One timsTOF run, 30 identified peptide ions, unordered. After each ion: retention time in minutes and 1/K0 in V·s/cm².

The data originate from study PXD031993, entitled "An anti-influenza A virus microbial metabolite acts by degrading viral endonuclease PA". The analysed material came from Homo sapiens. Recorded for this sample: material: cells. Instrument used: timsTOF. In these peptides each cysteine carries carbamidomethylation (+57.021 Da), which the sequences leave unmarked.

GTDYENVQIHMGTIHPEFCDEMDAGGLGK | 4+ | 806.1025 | 57.4 min | 1.010
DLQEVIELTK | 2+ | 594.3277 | 60.5 min | 0.912
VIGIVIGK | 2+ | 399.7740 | 44.2 min | 0.776
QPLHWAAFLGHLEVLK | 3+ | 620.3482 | 72.5 min | 0.920
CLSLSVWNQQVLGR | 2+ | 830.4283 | 66.6 min | 1.082
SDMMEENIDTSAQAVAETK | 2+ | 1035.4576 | 43.6 min | 1.207
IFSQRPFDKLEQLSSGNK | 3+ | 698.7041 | 44.0 min | 0.873
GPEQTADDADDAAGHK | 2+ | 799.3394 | 7.5 min | 1.049
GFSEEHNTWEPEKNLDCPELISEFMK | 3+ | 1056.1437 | 69.7 min | 1.057
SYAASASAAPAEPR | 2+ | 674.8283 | 14.5 min | 0.945
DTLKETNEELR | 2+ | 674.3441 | 13.9 min | 0.994
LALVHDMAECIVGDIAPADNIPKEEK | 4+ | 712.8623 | 68.9 min | 0.957
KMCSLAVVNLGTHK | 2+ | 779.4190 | 30.0 min | 1.097
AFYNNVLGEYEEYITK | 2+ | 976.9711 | 77.8 min | 1.182
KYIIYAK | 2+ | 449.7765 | 15.7 min | 0.847
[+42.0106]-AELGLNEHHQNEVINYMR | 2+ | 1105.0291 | 48.4 min | 1.256
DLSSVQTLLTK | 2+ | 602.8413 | 58.4 min | 0.915
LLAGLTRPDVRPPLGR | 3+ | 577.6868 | 43.1 min | 0.887
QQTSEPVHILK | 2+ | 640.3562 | 19.9 min | 0.991
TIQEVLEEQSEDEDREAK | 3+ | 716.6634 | 35.9 min | 0.972
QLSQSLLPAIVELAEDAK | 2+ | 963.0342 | 87.9 min | 1.197
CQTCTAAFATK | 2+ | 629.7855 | 15.0 min | 0.950
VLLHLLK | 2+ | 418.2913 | 37.7 min | 0.832
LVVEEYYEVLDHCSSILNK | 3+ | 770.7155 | 69.9 min | 0.945
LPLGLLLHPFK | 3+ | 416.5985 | 74.0 min | 0.790
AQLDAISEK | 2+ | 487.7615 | 17.9 min | 0.845
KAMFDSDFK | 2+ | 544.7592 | 25.1 min | 0.889
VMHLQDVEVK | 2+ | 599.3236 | 26.9 min | 0.958
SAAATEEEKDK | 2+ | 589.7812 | 1.6 min | 0.901
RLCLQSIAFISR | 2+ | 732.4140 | 55.7 min | 1.050